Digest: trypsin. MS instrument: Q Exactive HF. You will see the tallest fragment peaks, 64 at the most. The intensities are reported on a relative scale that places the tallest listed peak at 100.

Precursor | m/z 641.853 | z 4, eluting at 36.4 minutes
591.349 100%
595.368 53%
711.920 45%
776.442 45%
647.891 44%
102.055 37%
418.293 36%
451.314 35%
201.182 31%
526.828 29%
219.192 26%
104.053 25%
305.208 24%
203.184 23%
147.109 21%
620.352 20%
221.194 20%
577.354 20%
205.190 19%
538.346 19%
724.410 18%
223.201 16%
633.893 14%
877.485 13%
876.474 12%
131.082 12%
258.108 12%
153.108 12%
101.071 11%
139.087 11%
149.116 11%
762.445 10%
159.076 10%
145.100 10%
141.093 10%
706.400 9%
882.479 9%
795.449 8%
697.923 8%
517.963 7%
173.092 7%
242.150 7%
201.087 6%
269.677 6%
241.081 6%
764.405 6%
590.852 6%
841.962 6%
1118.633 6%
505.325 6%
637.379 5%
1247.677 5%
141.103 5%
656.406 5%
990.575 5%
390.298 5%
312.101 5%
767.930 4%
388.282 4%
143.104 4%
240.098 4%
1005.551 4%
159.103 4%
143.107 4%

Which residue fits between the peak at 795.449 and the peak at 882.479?
The spacing comes out at 87.030. That corresponds to serine (S), residue mass 87.032.

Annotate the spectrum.
y1 +K(itraq8) = 451.314, y2 +S = 538.346, y2 2+ = 269.677, y3 +G = 595.368, y4 +E = 724.410, y5 +A = 795.449, y6 +S = 882.479, b1 +(itraq8)-I = 418.293, b2 +S = 505.325, b3 +D = 620.352, b4 2+ +K(itraq8) = 526.828, b5 2+ +E = 591.349, b6 2+ +L = 647.891, b7 2+ +Q = 711.920, b8 2+ +E = 776.442, b9 2+ +M = 841.962, y3-H2O = 577.354, y4-H2O = 706.400, b8-NH3 2+ = 767.930, b10-H2O 2+ = 876.474, a1 = 390.298, int(SA-CO) = 131.082, int(SA) = 159.076, int(AE-CO) = 173.092, int(AE) = 201.087, int(QE-H2O) = 240.098, int(LQ) = 242.150, int(QE) = 258.108, int(SDK(itraq8)E) = 764.405, imm. Q = 101.071, imm. E = 102.055, imm. M = 104.053, tag ion = 305.208

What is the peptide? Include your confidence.
(itraq8)-ISDK(itraq8)ELQEMSAEGSK(itraq8)
ID confidence: near certain

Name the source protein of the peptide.
Clusterin (LOC102182127, A0A452E2Y0), residues 20 to 34.

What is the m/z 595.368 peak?
The ion y3 gives the peak at m/z 595.368; it corresponds to the last 3 residues (GSK), charge 1+.

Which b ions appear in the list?
b1, b2, b3, b4, b5, b6, b7, b8 and b9.